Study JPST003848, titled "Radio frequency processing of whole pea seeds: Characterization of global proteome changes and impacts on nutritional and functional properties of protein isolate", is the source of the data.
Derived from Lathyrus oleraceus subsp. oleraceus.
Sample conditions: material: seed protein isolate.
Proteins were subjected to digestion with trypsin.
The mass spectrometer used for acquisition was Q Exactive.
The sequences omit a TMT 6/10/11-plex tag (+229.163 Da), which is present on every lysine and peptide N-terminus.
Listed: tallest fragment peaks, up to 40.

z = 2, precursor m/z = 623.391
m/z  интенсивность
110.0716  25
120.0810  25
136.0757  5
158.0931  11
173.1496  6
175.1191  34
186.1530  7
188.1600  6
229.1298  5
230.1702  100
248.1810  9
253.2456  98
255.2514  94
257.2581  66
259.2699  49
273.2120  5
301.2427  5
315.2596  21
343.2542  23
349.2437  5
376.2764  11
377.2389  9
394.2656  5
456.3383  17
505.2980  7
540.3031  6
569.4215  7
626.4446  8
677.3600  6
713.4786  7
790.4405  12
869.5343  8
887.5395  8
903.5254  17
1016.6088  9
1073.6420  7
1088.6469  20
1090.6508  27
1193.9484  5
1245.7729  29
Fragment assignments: y1 +R = 175.1191; y7 = 677.3600; y8 +L = 790.4405; y9 +I = 903.5254; b1 +I = 343.2542; b2 +I = 456.3383; b3 +L = 569.4215; b4 +G = 626.4446; b5 +S = 713.4786; b7 +SS = 887.5395; y1-NH3 = 158.0931; y2-NH3 = 229.1298; b7-H2O = 869.5343; a1 = 315.2596; precursor = 1245.7729; cleaved tag = 230.1702
Candidate: IILGSSSIAR
Estimated confidence: high, 99%
Backbone bonds with an ion: 7 of 9
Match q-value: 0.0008
Protein's organism: Pisum sativum
Precursor neutral mass: 1244.767 Da
Stretches of unproven order: I8-A9